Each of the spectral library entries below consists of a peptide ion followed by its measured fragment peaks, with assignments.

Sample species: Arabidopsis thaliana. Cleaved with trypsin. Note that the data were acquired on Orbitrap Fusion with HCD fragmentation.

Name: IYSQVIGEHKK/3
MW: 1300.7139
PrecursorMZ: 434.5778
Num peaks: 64
101.071 145 imm. Q
105.066 157
110.071 147 imm. H
129.102 126 y(1)-H2O
130.086 53 y(1)-NH3
136.075 999 imm. Y
147.112 85 y(1)
178.086 40
181.060 121
183.113 37
185.165 38
198.087 31 internal SQ-H2O
199.071 57
200.139 54 internal QV-CO
216.098 680 internal SQ
223.108 118 internal YS-CO
228.134 36 internal QV
248.151 38
249.159 492 a(2)
251.102 65 internal YS
257.197 30 y(2)-H2O
266.161 249 internal HK
267.108 40 internal EH
275.208 133 y(2)
277.155 138 b(2)
306.119 69 internal GEH-H2O
315.166 205 internal SQV
324.130 156 internal GEH
356.211 40 y(6)++
361.150 127 internal YSQ-H2O
379.161 120 internal YSQ
394.256 33 y(3)-H2O
405.744 35 y(7)++
409.219 75
412.267 257 y(3)
437.214 108 internal IGEH
452.225 157 internal GEHK
460.769 99 y(8)-H2O++
461.263 142 y(8)-NH3++
474.235 32 b(4)-H2O
478.230 70 internal YSQV
486.765 38
492.245 31 b(4)
495.755 45
504.282 31 y(9)-H2O++
508.286 38
513.290 131 y(9)++
536.282 60
541.309 49 y(4)
563.302 44
565.309 167
580.319 51 y(5)-H2O
583.320 33
594.821 71 y(10)++
598.330 674 y(5)
664.373 104
693.402 46 y(6)-H2O
711.413 670 y(6)
775.413 36
792.462 49
810.481 480 y(7)
921.513 80 y(8)-NH3
938.538 52 y(8)
1025.569 87 y(9)
ID confidence: very strong

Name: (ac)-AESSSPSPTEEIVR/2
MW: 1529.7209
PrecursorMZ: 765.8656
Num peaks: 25
95.599 26
102.055 78 imm. E
103.071 26
114.054 123 b(1)
134.982 41
146.155 39
157.723 42
175.118 71 y(1)
181.619 109
181.639 119
241.013 51
243.097 289 b(2)
312.120 123 b(3)-H2O
330.130 130 b(3)
339.960 56
381.142 259
399.151 116 b(4)-H2O
422.231 84 y(7)++
486.183 87 b(5)-H2O
843.459 252 y(7)
930.486 124 y(8)
1027.543 999 y(9)
1046.552 64
1114.580 297 y(10)
1201.614 117 y(11)
ID confidence: very strong

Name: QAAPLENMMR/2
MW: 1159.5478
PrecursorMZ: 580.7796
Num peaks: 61
84.044 35 imm. E-H2O
84.080 25
86.096 98 imm. L/I
90.054 24
98.933 20
98.939 19
101.071 41 a(1)
102.054 18 imm. E
104.053 18 imm. M
110.071 36
110.450 24
114.439 17
120.080 25
129.102 59
136.075 44
154.097 107
155.081 91
158.092 33 y(1)-NH3
159.173 25
172.107 142 a(2)
173.129 22
175.118 121 y(1)
181.628 113
182.091 266 b(2)-H2O
183.076 96 b(2)-NH3
183.148 114 internal PL-CO
200.102 227 b(2)
208.107 39
211.144 46 internal PL
253.129 197 b(3)-H2O
254.113 137 b(3)-NH3
268.165 29
271.140 165 b(3)
306.158 35 y(2)
351.166 51 b(4)-NH3
375.240 34
386.106 26
412.187 33
436.709 36 y(7)-H2O++
437.201 49 y(3)
445.714 389 y(7)++
454.226 32 internal PLEN
480.738 88
481.233 50 y(8)++
490.263 37
514.743 34
523.748 63
551.242 209 y(4)
571.774 337 p-H2O++
588.216 27
621.299 60
680.284 377 y(5)
744.425 46
750.344 54
793.368 235 y(6)
873.393 38 y(7)-NH3
890.420 999 y(7)
943.443 31 y(8)-H2O
961.456 429 y(8)
1032.497 65 y(9)
1072.471 113
ID confidence: very strong

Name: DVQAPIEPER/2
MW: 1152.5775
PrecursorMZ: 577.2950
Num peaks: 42
84.044 36 imm. E-H2O
86.096 20 imm. L/I
101.070 99 imm. Q
120.081 22
130.049 28
136.075 48
139.228 20
142.957 20
147.076 48
148.947 18
149.455 19
155.081 26
163.521 22
172.107 52 internal QA-CO
175.118 56 y(1)
181.618 52
181.635 47
182.092 29
183.148 38
187.090 23
187.107 284 a(2)
200.102 64 internal QA
215.102 132 b(2)
232.129 41
272.752 25
285.366 26
325.145 29 b(3)-H2O
327.165 57
343.160 245 b(3)
370.700 145 y(6)++
384.187 49 y(3)-NH3
401.213 129 y(3)
414.197 59 b(4)
461.241 88 y(8)-H2O++
530.256 45 y(4)
643.341 57 y(5)
740.391 999 y(6)
740.542 37
811.428 293 y(7)
812.451 34
922.469 34 y(8)-NH3
939.484 117 y(8)
ID confidence: very strong